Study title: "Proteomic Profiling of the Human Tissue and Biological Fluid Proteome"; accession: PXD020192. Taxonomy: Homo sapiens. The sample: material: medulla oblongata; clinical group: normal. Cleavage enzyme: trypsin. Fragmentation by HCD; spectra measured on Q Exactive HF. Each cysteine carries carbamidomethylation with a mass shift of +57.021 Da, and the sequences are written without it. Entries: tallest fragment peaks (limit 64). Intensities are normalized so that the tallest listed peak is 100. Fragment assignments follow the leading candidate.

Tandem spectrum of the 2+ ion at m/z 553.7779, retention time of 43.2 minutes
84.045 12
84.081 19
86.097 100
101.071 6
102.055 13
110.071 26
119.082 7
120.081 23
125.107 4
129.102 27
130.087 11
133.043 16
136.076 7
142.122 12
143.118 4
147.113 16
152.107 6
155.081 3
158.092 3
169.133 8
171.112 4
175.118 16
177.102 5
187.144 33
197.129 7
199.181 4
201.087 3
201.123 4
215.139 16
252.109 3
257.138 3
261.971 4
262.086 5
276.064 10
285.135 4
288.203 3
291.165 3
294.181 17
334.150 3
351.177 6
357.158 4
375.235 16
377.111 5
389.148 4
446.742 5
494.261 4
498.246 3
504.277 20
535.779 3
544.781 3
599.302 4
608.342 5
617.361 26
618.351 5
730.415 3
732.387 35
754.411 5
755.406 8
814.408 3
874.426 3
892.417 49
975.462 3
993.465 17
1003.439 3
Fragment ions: y1 +R = 175.12 | y2 +L = 288.20 | y3 +S = 375.24 | y4 +E = 504.28 | y5 +L = 617.36 | y6 +D = 732.39 | y7 +C = 892.42 | y8 +T = 993.47 | b2 +LT = 215.14 | y1-NH3 = 158.09 | y8-H2O = 975.46 | b2-H2O = 197.13 | b3-H2O = 357.16 | a2 = 187.14 | internal-SL = 201.12 | internal-TC = 262.09 | internal-CD = 276.06 | internal-TCD = 377.11 | internal-CDL = 389.15 | Imm-E-H2O = 84.05 | Imm-L/I = 86.10 | Imm-E = 102.06 | Imm-C(cam) = 133.04
Candidate sequences:
* LTCDLESLR | confident
Monoisotopic mass: 1105.5438 Da
Backbone bonds with an ion: 8 of 8
Precursor neutral mass: 1105.541 Da